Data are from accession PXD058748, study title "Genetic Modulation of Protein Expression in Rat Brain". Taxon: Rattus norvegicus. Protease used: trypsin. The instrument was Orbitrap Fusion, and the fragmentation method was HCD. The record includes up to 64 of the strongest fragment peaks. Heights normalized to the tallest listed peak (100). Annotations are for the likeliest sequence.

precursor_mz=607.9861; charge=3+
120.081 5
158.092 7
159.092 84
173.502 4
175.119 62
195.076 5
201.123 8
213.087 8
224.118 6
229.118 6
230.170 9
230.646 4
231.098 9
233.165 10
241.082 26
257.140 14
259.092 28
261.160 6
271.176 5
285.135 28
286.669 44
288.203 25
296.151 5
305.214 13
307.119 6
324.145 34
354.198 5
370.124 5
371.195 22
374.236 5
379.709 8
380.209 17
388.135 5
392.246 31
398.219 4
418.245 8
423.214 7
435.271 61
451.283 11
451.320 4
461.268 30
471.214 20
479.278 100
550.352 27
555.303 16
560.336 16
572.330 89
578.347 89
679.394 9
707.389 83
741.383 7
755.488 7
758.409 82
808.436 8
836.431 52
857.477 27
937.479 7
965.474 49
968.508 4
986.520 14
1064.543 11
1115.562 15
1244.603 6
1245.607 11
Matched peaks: y4 (572.330), W immonium (159.092), b4 (707.389), y5 (758.409), y1 (175.119), y3 (435.271), b5 (836.431), b6 (965.474), y4 2+ (286.669), int WH (324.145), int HF (285.135), int EE (259.092), y6 (857.477), int EE-H2O (241.082), y2 (288.203), y5-NH3 2+ (371.195), int WHF (471.214), y4-NH3 (555.303), y8 (1115.562), y7 (986.520), int HF-CO (257.140), cleaved tag (305.214), b7 (1064.543), int FL-CO (233.165), a4 (679.394), int EE-CO (231.098), int VE-CO (201.123), y5 2+ (379.709), y3-NH3 (418.245), a5 (808.436), a6 (937.479), y5-NH3 (741.383), int VWH (423.214), y1-NH3 (158.092), int VE (229.118), int FL (261.160), F immonium (120.081), int WH-CO (296.151), y2-NH3 (271.176), int HFL (398.219), y7-H2O (968.508)
Interpretation: (+304.21)-ESSVEEVWHFLR - 75%; alternatively (+304.21)-SESVEEVWHFLR - 25%
Observed mass: 1820.936 Da